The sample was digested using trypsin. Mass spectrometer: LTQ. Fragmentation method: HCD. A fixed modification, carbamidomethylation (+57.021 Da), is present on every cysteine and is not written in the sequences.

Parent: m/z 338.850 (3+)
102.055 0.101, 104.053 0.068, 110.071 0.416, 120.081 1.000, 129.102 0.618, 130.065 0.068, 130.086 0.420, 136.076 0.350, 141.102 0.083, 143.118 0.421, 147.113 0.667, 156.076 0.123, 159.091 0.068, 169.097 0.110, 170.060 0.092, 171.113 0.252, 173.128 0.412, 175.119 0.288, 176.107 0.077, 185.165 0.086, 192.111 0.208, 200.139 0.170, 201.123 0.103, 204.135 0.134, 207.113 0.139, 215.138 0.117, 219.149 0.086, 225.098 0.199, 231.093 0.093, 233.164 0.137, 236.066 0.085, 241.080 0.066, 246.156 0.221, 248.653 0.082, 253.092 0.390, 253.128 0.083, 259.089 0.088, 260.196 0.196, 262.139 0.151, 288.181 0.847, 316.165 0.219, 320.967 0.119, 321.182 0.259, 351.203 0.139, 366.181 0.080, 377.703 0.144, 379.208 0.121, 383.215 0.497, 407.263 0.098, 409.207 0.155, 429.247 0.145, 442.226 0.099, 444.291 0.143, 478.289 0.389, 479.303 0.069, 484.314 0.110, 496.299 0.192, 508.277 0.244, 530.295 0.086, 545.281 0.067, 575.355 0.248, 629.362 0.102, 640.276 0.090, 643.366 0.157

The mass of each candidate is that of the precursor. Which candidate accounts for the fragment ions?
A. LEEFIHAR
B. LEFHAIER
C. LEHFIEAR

Answer A: LEEFIHAR. b and y ions matched to peaks: 7 for A, 1 for B and 2 for C.

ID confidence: 98%
Interpreted peaks:
- imm. E, 102.055
- imm. H, 110.071
- imm. F, 120.081
- y1, 175.119
- y3²⁺, 192.111
- a2, 215.138
- y2, 246.156
- y4²⁺, 248.653
- y6-H2O²⁺, 377.703
- y3, 383.215
- y7-H2O²⁺, 442.226
- y4-H2O, 478.289
- y4, 496.299
- y5, 643.366